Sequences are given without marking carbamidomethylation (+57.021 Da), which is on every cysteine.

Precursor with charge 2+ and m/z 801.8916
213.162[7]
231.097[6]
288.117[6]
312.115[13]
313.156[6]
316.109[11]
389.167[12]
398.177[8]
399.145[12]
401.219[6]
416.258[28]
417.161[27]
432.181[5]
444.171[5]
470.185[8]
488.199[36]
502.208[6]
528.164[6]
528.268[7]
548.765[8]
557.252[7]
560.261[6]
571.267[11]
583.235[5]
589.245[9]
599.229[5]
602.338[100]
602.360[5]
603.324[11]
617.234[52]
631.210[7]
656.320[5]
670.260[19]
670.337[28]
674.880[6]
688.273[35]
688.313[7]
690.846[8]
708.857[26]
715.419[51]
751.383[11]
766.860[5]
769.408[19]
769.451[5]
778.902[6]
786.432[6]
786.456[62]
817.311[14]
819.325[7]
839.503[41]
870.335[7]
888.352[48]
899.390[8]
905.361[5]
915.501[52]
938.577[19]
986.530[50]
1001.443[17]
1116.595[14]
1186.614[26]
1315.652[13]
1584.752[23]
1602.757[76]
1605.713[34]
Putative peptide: ADTEAEAEAIWQLR
Match confidence: firm, 99%
Calculated monoisotopic mass: 1601.7686 Da
Precursor mass error: +0.1 ppm
Cleavages seen: 10 of 13
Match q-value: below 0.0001
Source protein: FAD linked oxidase domain protein (Amuc_1466, B2UL15)
Residues: 307-320
Taxon: Akkermansia muciniphila
Stretches of unproven order: A1-D2, Q12-R14
Peak identities: 416.258 -> y(3), 602.338 -> y(4), 715.419 -> y(5), 786.456 -> y(6), 915.501 -> y(7), 986.530 -> y(8), 1186.614 -> y(10), 1315.652 -> y(11), 708.857 -> y(12) 2+, 288.117 -> b(3), 417.161 -> b(4), 488.199 -> b(5), 617.234 -> b(6), 688.273 -> b(7), 817.311 -> b(8), 888.352 -> b(9), 1001.443 -> b(10), 399.145 -> b(4)-H2O, 470.185 -> b(5)-H2O, 599.229 -> b(6)-H2O, 670.260 -> b(7)-H2O, 870.335 -> b(9)-H2O, 389.167 -> a(4), 589.245 -> a(6), 1602.757 -> precursor, 231.097 -> int TE

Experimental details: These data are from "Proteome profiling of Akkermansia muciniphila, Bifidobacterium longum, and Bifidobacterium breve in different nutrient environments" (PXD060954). Species of origin: Akkermansia muciniphila ATCC BAA-835. Experimental condition: strain: ATCC BAA-835; treatment: monoculture; medium: BHI base medium; material: cell pellet; time: 24 h. Protease: trypsin. The mass spectrometer used for acquisition was timsTOF Pro.